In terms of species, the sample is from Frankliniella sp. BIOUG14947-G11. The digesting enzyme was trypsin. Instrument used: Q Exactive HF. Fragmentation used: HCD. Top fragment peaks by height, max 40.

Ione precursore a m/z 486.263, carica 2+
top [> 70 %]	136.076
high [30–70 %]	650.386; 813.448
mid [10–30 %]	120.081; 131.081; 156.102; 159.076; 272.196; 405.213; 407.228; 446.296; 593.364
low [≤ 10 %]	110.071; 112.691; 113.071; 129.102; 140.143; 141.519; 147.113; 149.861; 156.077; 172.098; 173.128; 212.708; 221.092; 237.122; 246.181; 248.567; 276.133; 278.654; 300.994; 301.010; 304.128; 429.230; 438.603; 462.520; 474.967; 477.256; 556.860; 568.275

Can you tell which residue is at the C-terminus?
Lysine (K).

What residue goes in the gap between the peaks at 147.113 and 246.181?
The spacing comes out at 99.068. That corresponds to valine (V), residue mass 99.068.

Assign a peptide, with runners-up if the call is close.
GTYGFK[+72.0211]VK
Assignment confidence: probable

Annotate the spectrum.
y1 +K	147.11
y2 +V	246.18
y3 +K[+72.0211]	446.30
y4 +F	593.36
y5 +G	650.39
y6 +Y	813.45
y6 2+	407.23
b2 +GT	159.08
y1-H2O	129.10
b3-H2O	304.13
a2	131.08
precursor-H2O 2+	477.26
YG internal	221.09
GFK[+72.0211] internal	405.21
YGFK[+72.0211] internal	568.28
Imm-F	120.08
Imm-Y	136.08

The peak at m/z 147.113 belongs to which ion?
m/z 147.113, ion y1, the last residue (K), charge 1+.

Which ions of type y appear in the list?
y1, y2, y3, y4, y5 and y6.